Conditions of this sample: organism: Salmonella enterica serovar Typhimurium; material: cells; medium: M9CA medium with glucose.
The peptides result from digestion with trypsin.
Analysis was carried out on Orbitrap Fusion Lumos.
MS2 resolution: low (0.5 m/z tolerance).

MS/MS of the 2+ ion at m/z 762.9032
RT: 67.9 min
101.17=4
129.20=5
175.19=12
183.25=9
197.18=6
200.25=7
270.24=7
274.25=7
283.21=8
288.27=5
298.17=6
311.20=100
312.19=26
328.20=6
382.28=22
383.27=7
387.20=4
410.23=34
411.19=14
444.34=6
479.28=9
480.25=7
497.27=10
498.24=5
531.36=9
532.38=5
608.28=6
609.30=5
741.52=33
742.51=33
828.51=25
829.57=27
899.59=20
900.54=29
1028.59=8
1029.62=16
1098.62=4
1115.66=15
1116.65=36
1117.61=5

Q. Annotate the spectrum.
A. 311.20 is b3 | 410.23 is b4 | 741.52 is y7 | 828.51 is y8 | 382.28 is a4 | 899.59 is y9 | 1115.66 is y11 | 175.19 is y1 | 497.27 is b5 | 183.25 is b2 | 479.28 is b5-H2O | 531.36 is y5 | 283.21 is a3 | 1028.59 is y10 | 274.25 is y2 | 608.28 is b6-H2O | 444.34 is y4 | 387.20 is y3 | 1098.62 is y11-NH3

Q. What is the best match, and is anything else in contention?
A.
- [-17.0265]-QAQVSEASPISGIVR, 0.99